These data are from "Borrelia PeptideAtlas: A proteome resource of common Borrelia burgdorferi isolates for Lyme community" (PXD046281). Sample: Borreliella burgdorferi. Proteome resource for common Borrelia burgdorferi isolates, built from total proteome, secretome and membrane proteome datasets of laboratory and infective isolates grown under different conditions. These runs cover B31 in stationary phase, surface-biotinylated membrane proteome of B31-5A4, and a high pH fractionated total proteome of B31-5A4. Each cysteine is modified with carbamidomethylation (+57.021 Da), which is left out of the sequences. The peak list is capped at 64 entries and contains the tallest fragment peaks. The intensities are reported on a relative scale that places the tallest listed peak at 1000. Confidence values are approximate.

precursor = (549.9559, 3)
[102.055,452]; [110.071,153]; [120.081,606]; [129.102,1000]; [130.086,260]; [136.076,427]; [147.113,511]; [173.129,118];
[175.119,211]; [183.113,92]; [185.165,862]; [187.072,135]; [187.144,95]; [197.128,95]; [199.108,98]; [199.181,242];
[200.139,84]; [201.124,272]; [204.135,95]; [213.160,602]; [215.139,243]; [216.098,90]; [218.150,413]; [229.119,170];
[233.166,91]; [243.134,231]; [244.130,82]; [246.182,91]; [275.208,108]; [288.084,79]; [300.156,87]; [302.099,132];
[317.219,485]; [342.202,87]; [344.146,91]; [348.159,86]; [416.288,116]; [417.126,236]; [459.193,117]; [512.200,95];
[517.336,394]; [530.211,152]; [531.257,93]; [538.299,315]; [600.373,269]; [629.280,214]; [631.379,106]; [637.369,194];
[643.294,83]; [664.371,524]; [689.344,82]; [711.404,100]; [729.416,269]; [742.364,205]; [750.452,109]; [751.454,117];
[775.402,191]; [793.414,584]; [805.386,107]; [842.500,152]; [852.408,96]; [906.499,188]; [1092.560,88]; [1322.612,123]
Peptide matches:
  VLIDDGELEM[+15.9949]TVVAK	0.99
PTMs: oxidation on M10
Calculated mass: 1646.8437 Da
Precursor error: +1.3 ppm
Share of listed intensity explained: 67%
Backbone bonds with an ion: 11 of 14
Order taken from the database: V1-L2, G6-E7
Annotation: 102.06 immonium E; 129.10 y1-H2O; 130.09 y1-NH3; 147.11 y1; 185.17 a2; 187.07 int. GE; 200.14 y2-H2O; 201.12 y2-NH3; 213.16 b2; 215.14 int. EL-CO; 218.15 y2; 229.12 int. ID; 243.13 int. EL; 288.08 int. DDG; 300.16 int. GEL; 302.10 int. DGE; 317.22 y3; 342.20 int. LID; 344.15 int. IDD; 348.16 int. M[+15.9949]TV; 416.29 y4; 417.13 int. DDGE; 517.34 y5; 600.37 y6-CH4SO; 664.37 y6; 729.42 y7-CH4SO; 742.36 b7; 775.40 y7-H2O; 793.41 y7; 842.50 y8-CH4SO; 906.50 y8; 1092.56 y10; 1322.61 y12